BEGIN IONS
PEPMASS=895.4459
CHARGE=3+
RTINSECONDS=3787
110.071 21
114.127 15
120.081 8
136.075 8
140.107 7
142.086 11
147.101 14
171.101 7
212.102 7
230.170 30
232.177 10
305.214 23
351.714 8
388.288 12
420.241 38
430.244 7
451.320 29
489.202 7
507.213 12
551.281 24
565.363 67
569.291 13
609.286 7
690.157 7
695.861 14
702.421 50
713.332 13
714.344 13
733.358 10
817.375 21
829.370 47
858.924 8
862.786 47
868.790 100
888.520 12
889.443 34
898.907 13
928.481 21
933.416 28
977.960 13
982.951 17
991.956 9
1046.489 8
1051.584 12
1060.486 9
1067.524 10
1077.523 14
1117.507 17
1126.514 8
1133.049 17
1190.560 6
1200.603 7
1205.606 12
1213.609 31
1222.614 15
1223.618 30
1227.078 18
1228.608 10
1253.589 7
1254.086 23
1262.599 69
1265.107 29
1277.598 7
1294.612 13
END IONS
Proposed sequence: (tmtpro)-DMYDK(tmtpro)EY(ph)YSVHNK(tmtpro) (prob. 0.98)
Mods: a TMTpro tag on the N-terminus, a TMTpro tag on K5, phosphorylation on Y7 and a TMTpro tag on K13; Elemental formula: C99[13C]21H182N21[15N]6O37PS; Matched intensity: 50%; Bond coverage: 10 of 12; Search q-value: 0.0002; Source protein: Hepatocyte growth factor receptor (MET, P08581); Position in protein: 1228-1240
Marked peaks:
* 110.071 = immonium H
* 136.075 = immonium Y
* 305.214 = cleaved tag
* 351.714 = y3²⁺
* 420.241 = b1
* 451.320 = y1
* 551.281 = b2
* 565.363 = y2
* 695.861 = b6²⁺
* 702.421 = y3
* 714.344 = b3
* 817.375 = b7²⁺
* 829.370 = b4
* 862.786 = prec-H3PO4³⁺
* 888.520 = y5
* 889.443 = prec-H2O³⁺
* 898.907 = b8²⁺
* 928.481 = y9²⁺
* 933.416 = b9-H2O²⁺
* 982.951 = b10-H2O²⁺
* 991.956 = b10²⁺
* 1051.584 = y6
* 1060.486 = b11²⁺
* 1067.524 = y11²⁺
* 1117.507 = b12²⁺
* 1133.049 = y12²⁺
* 1294.612 = y7

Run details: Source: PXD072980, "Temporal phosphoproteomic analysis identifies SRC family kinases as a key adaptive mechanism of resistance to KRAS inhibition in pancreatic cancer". The sample comes from Homo sapiens. Experimental condition: material: pancreatic cancer cells. Digestion: trypsin. Measured on Orbitrap Exploris 480 (HCD).